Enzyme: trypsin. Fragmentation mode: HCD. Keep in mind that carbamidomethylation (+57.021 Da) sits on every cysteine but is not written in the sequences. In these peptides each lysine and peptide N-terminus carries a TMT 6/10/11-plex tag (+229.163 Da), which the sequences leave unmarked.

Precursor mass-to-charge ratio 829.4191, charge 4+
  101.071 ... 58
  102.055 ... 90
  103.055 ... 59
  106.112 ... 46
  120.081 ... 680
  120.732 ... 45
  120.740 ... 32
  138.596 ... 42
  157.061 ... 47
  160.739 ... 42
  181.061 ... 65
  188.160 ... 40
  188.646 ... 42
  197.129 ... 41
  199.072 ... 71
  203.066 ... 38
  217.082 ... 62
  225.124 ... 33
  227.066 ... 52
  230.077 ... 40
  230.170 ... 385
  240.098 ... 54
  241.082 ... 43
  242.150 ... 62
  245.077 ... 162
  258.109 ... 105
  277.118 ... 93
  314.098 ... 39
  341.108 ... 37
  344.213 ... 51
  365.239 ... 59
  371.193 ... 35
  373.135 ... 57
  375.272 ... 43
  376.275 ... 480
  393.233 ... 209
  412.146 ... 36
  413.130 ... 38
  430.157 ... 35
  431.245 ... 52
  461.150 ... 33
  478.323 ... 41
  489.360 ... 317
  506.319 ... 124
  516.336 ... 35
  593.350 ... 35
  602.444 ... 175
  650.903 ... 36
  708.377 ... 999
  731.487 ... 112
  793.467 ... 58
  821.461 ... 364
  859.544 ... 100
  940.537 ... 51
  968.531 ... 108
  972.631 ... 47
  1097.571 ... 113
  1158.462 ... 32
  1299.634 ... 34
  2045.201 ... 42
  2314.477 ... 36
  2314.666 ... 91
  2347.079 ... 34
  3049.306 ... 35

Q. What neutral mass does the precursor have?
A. 3313.647 Da, the result of (m/z minus 1.00728) times 4.

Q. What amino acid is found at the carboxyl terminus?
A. K = lysine.

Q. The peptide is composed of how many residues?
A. The peptide has 24 residues.

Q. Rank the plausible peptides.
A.
#1 YISDLFESDEDNAEDEQLLQELLK - firm

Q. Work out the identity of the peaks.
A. 101.071 [imm(Q)] | 102.055 [imm(E)] | 120.081 [imm(F)] | 199.072 [internal-ES-H2O] | 203.066 [internal-SD] | 217.082 [internal-ES] | 227.066 [internal-DE-H2O] | 230.077 [internal-DN] | 230.170 [tag ion] | 240.098 [internal-EQ-H2O] | 242.150 [internal-QL] | 245.077 [internal-DE] | 258.109 [internal-EQ] | 277.118 [internal-FE] | 365.239 [a1] | 371.193 [internal-EQL] | 373.135 [internal-DEQ] | 376.275 [y1] | 393.233 [b1] | 430.157 [internal-EDNA] | 461.150 [internal-ESDE] | 478.323 [a2] | 489.360 [y2] | 506.319 [b2] | 593.350 [b3] | 602.444 [y3] | 708.377 [b4] | 731.487 [y4] | 793.467 [a5] | 821.461 [b5] | 859.544 [y5] | 940.537 [a6] | 968.531 [b6] | 972.631 [y6] | 1097.571 [b7] | 1299.634 [b9]